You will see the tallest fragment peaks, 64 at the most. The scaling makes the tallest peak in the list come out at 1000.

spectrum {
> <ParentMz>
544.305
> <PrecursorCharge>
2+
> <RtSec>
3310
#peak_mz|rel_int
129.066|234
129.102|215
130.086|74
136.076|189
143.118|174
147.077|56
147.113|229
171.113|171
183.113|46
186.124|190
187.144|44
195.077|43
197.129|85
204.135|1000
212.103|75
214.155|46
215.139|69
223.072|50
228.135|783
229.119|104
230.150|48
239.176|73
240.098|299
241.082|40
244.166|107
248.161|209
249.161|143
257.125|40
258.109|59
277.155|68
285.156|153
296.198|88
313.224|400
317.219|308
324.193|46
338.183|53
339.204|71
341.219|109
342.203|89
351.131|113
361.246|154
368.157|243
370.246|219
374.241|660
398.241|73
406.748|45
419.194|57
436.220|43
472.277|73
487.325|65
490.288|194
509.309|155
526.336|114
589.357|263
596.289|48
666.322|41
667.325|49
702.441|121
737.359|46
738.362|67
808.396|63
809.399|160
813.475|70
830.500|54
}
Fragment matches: 147.113: y1 | 248.161: y2 | 361.246: y3 | 490.288: y4 | 589.357: y5 | 702.441: y6 | 830.500: y7 | 258.109: b2 | 129.102: y1-18 | 130.086: y1-17 | 230.150: y2-18 | 472.277: y4-18 | 813.475: y7-17 | 406.748: y7-18^2 | 240.098: b2-18 | 241.082: b2-17 | 368.157: b3-18 | 324.193: internal IVE-18 | 341.219: internal QIV | 342.203: internal IVE
Peptide call: EQQIVELTK
Reliability: 99%
Backbone bonds with an ion: 7 of 8
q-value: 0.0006
Measured neutral mass: 1086.595 Da
Order not shown by the fragments: E1-Q2

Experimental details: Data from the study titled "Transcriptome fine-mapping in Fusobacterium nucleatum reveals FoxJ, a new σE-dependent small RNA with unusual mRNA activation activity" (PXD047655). Origin (species): Fusobacterium nucleatum subsp. nucleatum ATCC 23726. The sample: strain: ATCC 23726; material: cells; genome: NZ_CP028109.1. The peptides come from proteins digested with trypsin. The peptide ions were fragmented by HCD; the mass spectrometer was Orbitrap Fusion.